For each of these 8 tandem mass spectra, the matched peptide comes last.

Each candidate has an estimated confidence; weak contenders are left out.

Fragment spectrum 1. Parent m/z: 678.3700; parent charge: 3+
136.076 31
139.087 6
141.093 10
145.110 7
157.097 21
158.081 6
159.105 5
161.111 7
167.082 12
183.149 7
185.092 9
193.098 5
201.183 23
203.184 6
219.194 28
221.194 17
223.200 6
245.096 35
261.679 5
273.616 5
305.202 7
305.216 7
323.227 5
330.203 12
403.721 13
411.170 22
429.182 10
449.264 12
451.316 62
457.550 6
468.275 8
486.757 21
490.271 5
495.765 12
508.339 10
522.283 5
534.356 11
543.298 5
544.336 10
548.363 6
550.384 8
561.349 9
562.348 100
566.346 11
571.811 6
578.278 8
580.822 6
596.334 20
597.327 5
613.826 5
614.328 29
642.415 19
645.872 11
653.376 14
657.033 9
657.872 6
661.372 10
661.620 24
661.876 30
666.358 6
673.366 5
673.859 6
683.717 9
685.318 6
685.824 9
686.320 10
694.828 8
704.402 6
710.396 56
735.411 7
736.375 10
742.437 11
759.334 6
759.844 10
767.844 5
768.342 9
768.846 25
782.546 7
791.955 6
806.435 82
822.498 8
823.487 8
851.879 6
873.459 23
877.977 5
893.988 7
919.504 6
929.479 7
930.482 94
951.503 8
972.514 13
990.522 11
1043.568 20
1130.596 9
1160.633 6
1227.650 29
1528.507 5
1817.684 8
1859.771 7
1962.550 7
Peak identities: 136.076 is Y immonium, 157.097 is int PS-CO, 167.082 is int PS-H2O, 185.092 is int PS, 245.096 is int PM(+15.99), 305.216 is cleaved tag, 429.182 is int PM(+15.99)PS, 449.264 is b2, 451.316 is y1, 522.283 is y7++, 534.356 is a3, 544.336 is b3-H2O, 562.348 is b3, 566.346 is y2, 614.328 is y9++, 653.376 is y3, 657.033 is parent-CH4SO+++, 710.396 is y4, 736.375 is y11++, 742.437 is b5-CH4SO, 806.435 is b5, 873.459 is y5, 930.482 is y6, 972.514 is b7-H2O, 990.522 is b7, 1043.568 is y7, 1130.596 is y8, 1160.633 is b9, 1227.650 is y9
Leading candidate: (+304.21)-GSIPM(+15.99)PSIGYGSDK(+304.21)
Probability correct: 0.95

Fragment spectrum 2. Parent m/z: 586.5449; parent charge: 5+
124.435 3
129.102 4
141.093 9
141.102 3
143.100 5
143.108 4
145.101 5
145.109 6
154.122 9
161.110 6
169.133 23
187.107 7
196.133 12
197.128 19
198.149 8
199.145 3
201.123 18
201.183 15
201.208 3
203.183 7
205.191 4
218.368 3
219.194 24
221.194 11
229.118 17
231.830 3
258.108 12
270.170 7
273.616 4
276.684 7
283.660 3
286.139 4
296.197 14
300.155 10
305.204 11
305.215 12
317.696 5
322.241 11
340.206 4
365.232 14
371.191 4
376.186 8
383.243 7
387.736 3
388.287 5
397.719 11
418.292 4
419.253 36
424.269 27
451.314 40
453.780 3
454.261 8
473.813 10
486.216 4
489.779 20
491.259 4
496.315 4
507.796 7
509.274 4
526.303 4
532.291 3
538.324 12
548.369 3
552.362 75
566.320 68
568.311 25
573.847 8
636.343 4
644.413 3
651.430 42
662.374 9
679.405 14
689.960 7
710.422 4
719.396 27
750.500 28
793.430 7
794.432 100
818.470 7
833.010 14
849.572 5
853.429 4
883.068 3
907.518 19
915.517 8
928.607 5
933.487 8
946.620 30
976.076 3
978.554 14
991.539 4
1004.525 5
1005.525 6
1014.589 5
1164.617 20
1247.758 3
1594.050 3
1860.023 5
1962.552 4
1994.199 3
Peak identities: 169.133 is int PV-CO, 197.128 is int PV, 199.145 is int VV, 201.123 is int VT, 229.118 is int LD, 258.108 is int AAD, 276.684 is y2++, 286.139 is int ADV, 296.197 is int PVV, 300.155 is int DLA, 305.215 is cleaved tag, 371.191 is int DLAA, 376.186 is int FLD, 419.253 is b1, 451.314 is y1, 473.813 is y6++, 496.315 is int PVVVT, 538.324 is a2, 552.362 is y2, 566.320 is b2, 651.430 is y3, 662.374 is b3-NH3, 679.405 is b3, 689.960 is y7++, 719.396 is int GNDK(+304.21), 750.500 is y4, 794.432 is b4, 833.010 is y10++, 849.572 is y5, 907.518 is b5, 928.607 is y6-H2O, 946.620 is y6, 978.554 is b6, 991.539 is b13++, 1164.617 is b8
Leading candidate: (+304.21)-NFLDLAADVGNDK(+304.21)PVVVTK(+304.21) picked at isotope +1
Probability correct: 0.99

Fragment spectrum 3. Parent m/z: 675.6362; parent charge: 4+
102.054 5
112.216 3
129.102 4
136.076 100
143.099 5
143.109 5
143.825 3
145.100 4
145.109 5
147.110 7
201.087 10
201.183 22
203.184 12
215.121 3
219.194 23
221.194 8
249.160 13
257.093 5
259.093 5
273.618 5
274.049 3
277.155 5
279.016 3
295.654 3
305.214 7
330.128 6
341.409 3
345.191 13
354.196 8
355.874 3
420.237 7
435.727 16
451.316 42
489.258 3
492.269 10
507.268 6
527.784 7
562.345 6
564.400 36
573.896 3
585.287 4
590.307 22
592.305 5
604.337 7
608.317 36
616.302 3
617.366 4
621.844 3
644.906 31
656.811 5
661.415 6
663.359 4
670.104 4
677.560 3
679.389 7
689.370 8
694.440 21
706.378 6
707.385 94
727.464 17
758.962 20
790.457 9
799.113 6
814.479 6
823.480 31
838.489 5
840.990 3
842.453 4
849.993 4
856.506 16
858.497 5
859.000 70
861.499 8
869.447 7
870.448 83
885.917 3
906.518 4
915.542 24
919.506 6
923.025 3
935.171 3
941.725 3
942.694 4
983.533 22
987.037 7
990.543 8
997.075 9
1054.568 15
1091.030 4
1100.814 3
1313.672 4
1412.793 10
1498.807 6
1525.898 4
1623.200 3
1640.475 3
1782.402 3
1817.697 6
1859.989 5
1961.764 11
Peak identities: 102.054 is E immonium, 136.076 is Y immonium, 201.087 is int AE, 249.160 is int YI-CO, 259.093 is int EE, 277.155 is int YI, 305.214 is cleaved tag, 330.128 is int AEE, 420.237 is b1, 451.316 is y1, 489.258 is b2-H2O, 507.268 is b2, 562.345 is int K(+304.21)E, 564.400 is y2, 590.307 is b3-H2O, 608.317 is b3, 644.906 is y5++, 661.415 is int EVK(+304.21), 679.389 is a4, 689.370 is b4-H2O, 694.440 is y6++, 707.385 is b4, 727.464 is y3, 758.962 is y7++, 790.457 is int EEVK(+304.21), 814.479 is y8-H2O++, 823.480 is y8++, 838.489 is y4-H2O, 842.453 is a5, 849.993 is y9-H2O++, 856.506 is y4, 859.000 is y9++, 870.448 is b5, 915.542 is y10++, 983.533 is b6, 987.037 is b12++, 997.075 is y11++, 1054.568 is b7
Leading candidate: (+304.21)-DSTVYIAEEVK(+304.21)EYLK(+304.21)
Probability correct: 0.99

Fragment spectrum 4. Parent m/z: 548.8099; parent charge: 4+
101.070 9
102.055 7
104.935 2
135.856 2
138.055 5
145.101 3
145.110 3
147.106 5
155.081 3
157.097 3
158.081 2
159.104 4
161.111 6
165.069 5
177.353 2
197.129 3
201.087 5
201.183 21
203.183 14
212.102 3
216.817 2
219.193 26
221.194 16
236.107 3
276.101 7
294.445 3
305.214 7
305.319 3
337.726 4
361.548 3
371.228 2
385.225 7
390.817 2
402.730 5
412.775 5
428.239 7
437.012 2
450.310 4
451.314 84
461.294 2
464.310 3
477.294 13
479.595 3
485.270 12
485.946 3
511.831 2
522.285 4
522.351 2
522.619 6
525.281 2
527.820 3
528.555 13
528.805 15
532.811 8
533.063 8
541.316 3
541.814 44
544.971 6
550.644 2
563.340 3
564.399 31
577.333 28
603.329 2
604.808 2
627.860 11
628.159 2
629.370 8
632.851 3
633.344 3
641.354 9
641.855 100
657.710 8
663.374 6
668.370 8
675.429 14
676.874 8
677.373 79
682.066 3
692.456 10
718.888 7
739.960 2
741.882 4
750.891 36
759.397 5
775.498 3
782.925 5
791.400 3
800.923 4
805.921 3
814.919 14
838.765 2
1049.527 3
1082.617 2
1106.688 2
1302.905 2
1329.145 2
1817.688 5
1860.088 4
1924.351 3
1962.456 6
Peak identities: 101.070 is Q immonium, 102.055 is E immonium, 201.087 is int EA, 276.101 is int M(+15.99)Q, 305.214 is cleaved tag, 412.775 is b2++, 451.314 is y1, 477.294 is b3++, 532.811 is b4-H2O++, 541.814 is b4++, 564.399 is y2, 577.333 is b5++, 632.851 is b6-H2O++, 633.344 is b6-NH3++, 641.855 is b6++, 668.370 is b7-H2O++, 675.429 is y3-NH3, 677.373 is b7++, 692.456 is y3, 741.882 is b8-H2O++, 750.891 is b8++, 775.498 is y4-CH4SO, 805.921 is b9-H2O++, 814.919 is b9++, 1082.617 is b4
Leading candidate: (+304.21)-SK(+304.21)EEAEAM(+15.99)QLK(+304.21)
Probability correct: 0.99

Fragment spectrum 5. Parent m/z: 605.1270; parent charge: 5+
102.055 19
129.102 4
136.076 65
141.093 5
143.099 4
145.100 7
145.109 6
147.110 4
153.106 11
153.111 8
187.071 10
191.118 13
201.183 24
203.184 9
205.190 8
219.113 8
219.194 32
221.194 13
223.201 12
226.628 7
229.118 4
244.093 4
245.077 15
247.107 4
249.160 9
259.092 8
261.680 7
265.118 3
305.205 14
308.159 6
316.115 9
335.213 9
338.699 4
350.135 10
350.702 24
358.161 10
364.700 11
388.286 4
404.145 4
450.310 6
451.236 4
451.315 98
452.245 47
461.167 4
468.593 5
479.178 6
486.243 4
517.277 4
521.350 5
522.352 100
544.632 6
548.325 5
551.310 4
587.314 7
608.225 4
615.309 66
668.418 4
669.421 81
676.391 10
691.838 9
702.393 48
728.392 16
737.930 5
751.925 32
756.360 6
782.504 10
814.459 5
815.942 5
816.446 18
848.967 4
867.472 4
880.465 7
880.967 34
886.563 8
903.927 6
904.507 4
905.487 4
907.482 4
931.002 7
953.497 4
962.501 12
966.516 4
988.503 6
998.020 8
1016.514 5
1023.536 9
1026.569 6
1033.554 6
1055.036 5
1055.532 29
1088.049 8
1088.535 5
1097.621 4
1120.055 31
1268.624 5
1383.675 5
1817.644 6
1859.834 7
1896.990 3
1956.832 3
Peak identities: 102.055 is E immonium, 136.076 is Y immonium, 187.071 is int AD, 191.118 is int FA-CO, 219.113 is int FA, 229.118 is int VE, 244.093 is int QD, 245.077 is int DE, 259.092 is int EE, 261.680 is y2++, 316.115 is int ADE, 335.213 is y3++, 350.135 is int YAD, 358.161 is int VEE, 451.315 is y1, 452.245 is b1, 479.178 is int EYAD, 522.352 is y2, 548.325 is int DK(+304.21), 551.310 is b2-CH4SO, 587.314 is a2, 615.309 is b2, 669.421 is y3, 676.391 is int QDK(+304.21), 702.393 is b6++, 728.392 is b3, 751.925 is b7++, 782.504 is y4, 816.446 is b8++, 880.967 is b9++, 907.482 is b5-CH4SO, 962.501 is b10++, 998.020 is b11++, 1026.569 is y6, 1055.532 is b12++, 1097.621 is y7, 1120.055 is b13++
Leading candidate: (+304.21)-M(+15.99)YIQDK(+304.21)VEEYADEIFAK(+304.21) picked at isotope +1
Probability correct: 0.99

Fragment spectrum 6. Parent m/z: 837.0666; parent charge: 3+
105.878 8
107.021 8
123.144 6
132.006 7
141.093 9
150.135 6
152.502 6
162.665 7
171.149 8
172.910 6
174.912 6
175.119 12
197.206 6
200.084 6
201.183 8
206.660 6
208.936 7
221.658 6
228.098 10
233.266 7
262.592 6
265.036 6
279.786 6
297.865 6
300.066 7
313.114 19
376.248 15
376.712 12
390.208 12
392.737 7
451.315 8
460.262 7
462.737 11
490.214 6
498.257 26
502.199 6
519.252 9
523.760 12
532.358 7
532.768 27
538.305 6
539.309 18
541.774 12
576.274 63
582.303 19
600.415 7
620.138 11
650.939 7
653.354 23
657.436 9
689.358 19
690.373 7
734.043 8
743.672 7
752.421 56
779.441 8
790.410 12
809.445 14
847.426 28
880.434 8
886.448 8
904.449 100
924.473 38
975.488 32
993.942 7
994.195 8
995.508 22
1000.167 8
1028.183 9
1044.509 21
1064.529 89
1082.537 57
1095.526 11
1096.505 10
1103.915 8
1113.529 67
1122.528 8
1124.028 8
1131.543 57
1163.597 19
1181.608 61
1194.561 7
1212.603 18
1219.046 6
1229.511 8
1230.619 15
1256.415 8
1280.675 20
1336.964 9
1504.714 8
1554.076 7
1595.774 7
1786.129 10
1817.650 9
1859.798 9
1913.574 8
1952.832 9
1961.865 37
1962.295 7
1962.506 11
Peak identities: 175.119 is y1, 376.248 is b1, 390.208 is y3, 519.252 is y4, 539.309 is b2, 576.274 is y5, 653.354 is b4, 689.358 is y6, 690.373 is y6 isotope, 752.421 is b5, 790.410 is y7, 809.445 is b6, 847.426 is y8, 886.448 is y9-H2O, 904.449 is y9, 924.473 is b7, 975.488 is y10, 995.508 is b8, 1044.509 is y11-H3PO4, 1064.529 is b9-H2O, 1082.537 is b9, 1131.543 is y12-H3PO4, 1163.597 is b10-H2O, 1181.608 is b10, 1229.511 is y12, 1230.619 is y13-H3PO4, 1280.675 is b11
Leading candidate: (+304.21)-AYGGVGDASVVSS(+79.97)AGGTLGENTR
Probability correct: 0.95

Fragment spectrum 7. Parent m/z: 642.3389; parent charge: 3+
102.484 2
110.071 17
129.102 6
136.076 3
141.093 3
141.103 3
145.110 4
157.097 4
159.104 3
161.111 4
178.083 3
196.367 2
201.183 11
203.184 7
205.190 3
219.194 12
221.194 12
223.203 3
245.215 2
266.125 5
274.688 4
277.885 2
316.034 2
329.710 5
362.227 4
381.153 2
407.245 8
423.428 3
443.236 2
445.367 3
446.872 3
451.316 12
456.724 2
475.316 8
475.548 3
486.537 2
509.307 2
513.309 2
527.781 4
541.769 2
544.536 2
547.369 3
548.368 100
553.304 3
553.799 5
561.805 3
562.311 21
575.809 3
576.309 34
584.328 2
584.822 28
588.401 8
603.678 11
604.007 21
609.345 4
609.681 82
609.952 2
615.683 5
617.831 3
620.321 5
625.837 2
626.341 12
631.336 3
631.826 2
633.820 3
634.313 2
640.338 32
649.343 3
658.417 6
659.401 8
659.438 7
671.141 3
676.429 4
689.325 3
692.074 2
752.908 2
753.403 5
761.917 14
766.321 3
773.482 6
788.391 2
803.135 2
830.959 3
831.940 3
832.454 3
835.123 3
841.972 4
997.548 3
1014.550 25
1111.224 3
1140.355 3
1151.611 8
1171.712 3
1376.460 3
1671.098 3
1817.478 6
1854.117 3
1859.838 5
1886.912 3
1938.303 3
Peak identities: 110.071 is H immonium, 266.125 is int HQ, 274.688 is y2++, 381.153 is int DHQ, 407.245 is y4++, 451.316 is y1, 475.316 is b2, 527.781 is y7-H3PO4++, 548.368 is y2, 576.309 is b9-H3PO4++, 588.401 is b3, 609.681 is parent-H3PO4+++, 620.321 is y9-H3PO4++, 640.338 is b10-H3PO4++, 658.417 is y3-H2O, 659.401 is y3-NH3, 659.438 is b4, 676.429 is y3, 689.325 is b10++, 773.482 is b5, 1014.550 is b8-H3PO4, 1151.611 is b9-H3PO4
Leading candidate: (+304.21)-GLLANGS(+79.97)DHQPK(+304.21)
Probability correct: 0.99

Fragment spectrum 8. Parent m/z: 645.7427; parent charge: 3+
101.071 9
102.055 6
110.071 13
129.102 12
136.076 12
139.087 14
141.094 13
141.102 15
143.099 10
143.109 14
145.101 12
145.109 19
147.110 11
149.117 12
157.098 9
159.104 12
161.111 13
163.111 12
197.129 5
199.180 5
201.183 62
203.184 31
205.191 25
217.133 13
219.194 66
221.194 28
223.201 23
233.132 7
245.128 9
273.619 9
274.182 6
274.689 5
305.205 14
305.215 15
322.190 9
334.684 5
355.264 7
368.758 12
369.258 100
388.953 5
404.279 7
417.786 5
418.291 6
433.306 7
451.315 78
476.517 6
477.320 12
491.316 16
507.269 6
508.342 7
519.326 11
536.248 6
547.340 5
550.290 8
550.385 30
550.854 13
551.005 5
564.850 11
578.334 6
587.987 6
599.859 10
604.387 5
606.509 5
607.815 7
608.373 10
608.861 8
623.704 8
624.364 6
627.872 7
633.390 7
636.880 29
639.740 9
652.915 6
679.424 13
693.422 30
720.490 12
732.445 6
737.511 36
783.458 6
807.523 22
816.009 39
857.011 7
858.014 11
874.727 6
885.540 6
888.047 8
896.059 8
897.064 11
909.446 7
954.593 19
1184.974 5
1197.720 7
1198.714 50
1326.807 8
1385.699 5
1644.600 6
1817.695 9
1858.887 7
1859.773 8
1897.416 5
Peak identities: 305.215 is cleaved tag, 369.258 is b1++, 417.786 is b2++, 418.291 is b2++ isotope, 433.306 is y1-H2O, 451.315 is y1, 491.316 is b3++, 536.248 is int PFFSG, 550.385 is y2, 564.850 is b4++, 599.859 is y8++, 608.373 is b5++, 627.872 is b6-H2O++, 636.880 is b6++, 639.740 is parent-H2O+++, 693.422 is b7++, 720.490 is y4, 737.511 is b1, 807.523 is y5, 954.593 is y6, 1197.720 is b5-H2O, 1198.714 is y8
Leading candidate: (+304.21)-K(+304.21)PFFSGLVK(+304.21)
Probability correct: 0.99

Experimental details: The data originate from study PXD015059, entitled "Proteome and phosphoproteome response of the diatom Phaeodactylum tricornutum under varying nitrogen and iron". Source species: Phaeodactylum tricornutum. Spectra from LTQ Orbitrap Velos.